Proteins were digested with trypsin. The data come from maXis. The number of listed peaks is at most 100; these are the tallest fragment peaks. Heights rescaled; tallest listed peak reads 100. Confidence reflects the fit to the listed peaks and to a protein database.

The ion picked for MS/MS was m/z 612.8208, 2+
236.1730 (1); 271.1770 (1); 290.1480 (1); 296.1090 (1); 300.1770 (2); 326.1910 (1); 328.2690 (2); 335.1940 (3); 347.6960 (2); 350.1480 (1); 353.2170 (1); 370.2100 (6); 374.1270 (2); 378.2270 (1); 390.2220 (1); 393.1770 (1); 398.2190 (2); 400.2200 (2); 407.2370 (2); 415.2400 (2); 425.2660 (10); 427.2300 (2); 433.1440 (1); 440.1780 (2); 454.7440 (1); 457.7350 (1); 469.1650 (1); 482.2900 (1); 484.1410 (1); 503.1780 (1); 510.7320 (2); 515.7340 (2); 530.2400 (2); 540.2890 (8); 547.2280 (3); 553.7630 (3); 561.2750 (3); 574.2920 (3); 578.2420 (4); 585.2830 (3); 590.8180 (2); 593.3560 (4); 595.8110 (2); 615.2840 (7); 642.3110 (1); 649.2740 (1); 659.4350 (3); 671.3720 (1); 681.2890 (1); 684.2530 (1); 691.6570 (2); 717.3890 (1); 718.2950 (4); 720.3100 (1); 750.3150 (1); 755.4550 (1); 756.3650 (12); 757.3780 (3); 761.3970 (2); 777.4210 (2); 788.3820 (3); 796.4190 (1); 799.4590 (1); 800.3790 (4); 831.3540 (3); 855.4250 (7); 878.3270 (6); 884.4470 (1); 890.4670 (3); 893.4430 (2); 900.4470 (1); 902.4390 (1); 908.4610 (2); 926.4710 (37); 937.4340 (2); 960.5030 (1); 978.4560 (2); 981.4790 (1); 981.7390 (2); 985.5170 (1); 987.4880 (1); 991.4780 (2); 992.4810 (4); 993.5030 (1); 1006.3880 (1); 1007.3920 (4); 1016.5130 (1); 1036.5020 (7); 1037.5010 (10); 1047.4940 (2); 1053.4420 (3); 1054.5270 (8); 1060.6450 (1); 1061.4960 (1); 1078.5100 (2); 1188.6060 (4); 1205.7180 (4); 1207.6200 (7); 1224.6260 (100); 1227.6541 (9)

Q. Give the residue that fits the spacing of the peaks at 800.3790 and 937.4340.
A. Delta = 137.0550; match: histidine (H) (residue mass 137.0589).

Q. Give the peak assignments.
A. 1224.63 precursor, 926.47 y8, 756.37 y6, 425.27 y3, 1037.50 y9-NH3, 1054.53 y9, 540.29 y4, 855.43 y7, 370.21 b3, 800.38 b7, 908.46 y8-H2O, 937.43 b8, 400.22 int(QAVT), 271.18 a2, 469.17 int(TDDH)

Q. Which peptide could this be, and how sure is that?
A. (+57.02)-LQAVTDDHIR (confidence 85%) or another sequence or form (confidence 15%)

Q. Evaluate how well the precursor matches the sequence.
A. Calc. m/z 612.8202, error +1.0 ppm.

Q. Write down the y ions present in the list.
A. y3, y4, y6, y7, y8 and y9.

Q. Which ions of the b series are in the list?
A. b3, b7 and b8.

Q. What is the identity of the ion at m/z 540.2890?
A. Identity of m/z 540.2890: y4 - the last 4 residues (DHIR), charge 1+.